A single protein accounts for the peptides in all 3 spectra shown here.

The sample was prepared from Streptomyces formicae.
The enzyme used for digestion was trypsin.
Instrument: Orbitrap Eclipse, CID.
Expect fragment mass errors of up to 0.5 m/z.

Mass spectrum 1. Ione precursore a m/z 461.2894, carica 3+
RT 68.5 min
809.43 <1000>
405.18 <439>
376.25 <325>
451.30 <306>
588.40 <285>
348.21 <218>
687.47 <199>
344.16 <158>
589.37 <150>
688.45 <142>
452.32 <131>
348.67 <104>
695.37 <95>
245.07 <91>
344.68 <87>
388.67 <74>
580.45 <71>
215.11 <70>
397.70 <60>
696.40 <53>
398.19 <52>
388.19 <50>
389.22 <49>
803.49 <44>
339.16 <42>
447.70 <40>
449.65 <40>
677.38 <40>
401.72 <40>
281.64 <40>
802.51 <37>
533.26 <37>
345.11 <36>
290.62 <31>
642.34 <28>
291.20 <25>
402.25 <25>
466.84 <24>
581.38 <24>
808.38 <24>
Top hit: (tmtpro)-LGIVDEK(tmtpro) 0.99
Peak assignments: 344.16 = b(4) 2+ | 348.21 = y(3) 2+ | 397.70 = y(4) 2+ | 401.72 = b(5) 2+ | 451.30 = y(1) | 580.45 = y(2) | 581.38 = y(2) isotope | 588.40 = b(3) | 677.38 = y(3)-H2O | 687.47 = b(4) | 695.37 = y(3) | 696.40 = y(3) isotope | 802.51 = b(5)

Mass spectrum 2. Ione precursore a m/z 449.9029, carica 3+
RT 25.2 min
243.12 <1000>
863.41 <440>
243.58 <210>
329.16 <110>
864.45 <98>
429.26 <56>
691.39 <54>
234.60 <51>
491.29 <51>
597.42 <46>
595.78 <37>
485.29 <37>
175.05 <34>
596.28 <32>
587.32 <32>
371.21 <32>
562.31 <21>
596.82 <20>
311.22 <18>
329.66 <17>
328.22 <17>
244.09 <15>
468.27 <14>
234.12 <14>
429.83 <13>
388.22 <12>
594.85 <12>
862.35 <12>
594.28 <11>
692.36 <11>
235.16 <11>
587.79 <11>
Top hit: (tmtpro)-GEAEGDPGRR 0.99
Peak assignments: 175.05 = y(1) | 243.12 = y(4) 2+ | 329.16 = y(6) 2+ | 371.21 = y(3)-NH3 | 429.26 = y(8) 2+ | 485.29 = y(4) | 491.29 = b(2) | 562.31 = b(3) | 587.32 = b(9) 2+ | 691.39 = b(4) | 692.36 = b(4) isotope | 863.41 = b(6) | 864.45 = b(6) isotope

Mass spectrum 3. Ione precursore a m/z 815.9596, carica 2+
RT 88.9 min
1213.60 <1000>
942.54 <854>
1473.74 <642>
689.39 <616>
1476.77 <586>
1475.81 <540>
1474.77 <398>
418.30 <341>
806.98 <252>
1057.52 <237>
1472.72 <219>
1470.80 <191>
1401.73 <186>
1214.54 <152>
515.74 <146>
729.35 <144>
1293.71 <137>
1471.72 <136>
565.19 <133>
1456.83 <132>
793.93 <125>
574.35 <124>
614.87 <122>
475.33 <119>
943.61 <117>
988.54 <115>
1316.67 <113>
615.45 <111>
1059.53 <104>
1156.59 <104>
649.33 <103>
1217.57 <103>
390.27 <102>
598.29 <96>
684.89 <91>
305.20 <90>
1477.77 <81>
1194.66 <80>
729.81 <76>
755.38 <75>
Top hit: (tmtpro)-IGVDLTSFGVYR 0.99
Peak assignments: 390.27 = a(1) | 418.30 = b(1) | 475.33 = b(2) | 574.35 = b(3) | 598.29 = y(11)-H2O 2+ | 689.39 = b(4) | 806.98 = precursor-H2O 2+ | 942.54 = y(8) | 943.61 = y(8) isotope | 1057.52 = y(9) | 1156.59 = y(10) | 1194.66 = b(9) | 1213.60 = y(11) | 1214.54 = y(11) isotope | 1293.71 = b(10) | 1456.83 = b(11)

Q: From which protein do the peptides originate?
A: Peptidase M6-like domain-containing protein (KY5_8028c, A0A291QND1).

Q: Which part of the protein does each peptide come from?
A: IGVDLTSFGVYR (171-182), LGIVDEK (384-390), GEAEGDPGRR (582-591).

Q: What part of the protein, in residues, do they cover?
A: Coverage: 29 of 692 residues, 4%.